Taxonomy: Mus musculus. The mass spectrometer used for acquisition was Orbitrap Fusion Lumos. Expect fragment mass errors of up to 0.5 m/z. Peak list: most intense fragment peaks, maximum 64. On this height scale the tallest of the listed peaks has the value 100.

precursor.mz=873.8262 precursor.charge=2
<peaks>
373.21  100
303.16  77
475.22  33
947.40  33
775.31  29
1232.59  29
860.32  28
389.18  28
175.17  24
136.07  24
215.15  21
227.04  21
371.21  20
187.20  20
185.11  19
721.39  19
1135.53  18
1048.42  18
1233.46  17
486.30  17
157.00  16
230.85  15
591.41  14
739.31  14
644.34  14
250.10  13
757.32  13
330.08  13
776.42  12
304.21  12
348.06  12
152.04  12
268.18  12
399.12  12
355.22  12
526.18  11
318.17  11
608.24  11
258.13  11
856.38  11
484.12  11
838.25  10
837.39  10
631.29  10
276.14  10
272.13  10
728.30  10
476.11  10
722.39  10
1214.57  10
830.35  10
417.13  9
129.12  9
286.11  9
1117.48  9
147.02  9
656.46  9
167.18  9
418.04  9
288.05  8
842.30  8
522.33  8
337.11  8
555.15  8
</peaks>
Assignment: VDDSPSTSGGSS[+79.9663]DGDQR (70%) / VDDSPSTSGGS[+79.9663]SDGDQR (25%)
The doubt is over which residue is modified.
Organism: Mus musculus | Observed mass: 1745.638 Da
Fragment ions, taking the likeliest candidate: {"y1": 175.17, "y2": 303.16, "y4": 475.22, "y6": 757.32, "y12": 1233.46, "b2": 215.15, "b3": 330.08, "b4": 417.13, "y6-H2O": 739.31, "y9-H3PO4": 860.32, "y10-H3PO4": 947.40, "y11-H3PO4": 1048.42, "y12-H3PO4": 1135.53, "y13-H3PO4": 1232.59, "b4-H2O": 399.12, "a2": 187.20, "a4": 389.18, "a5": 486.30, "y4 M+1": 476.11}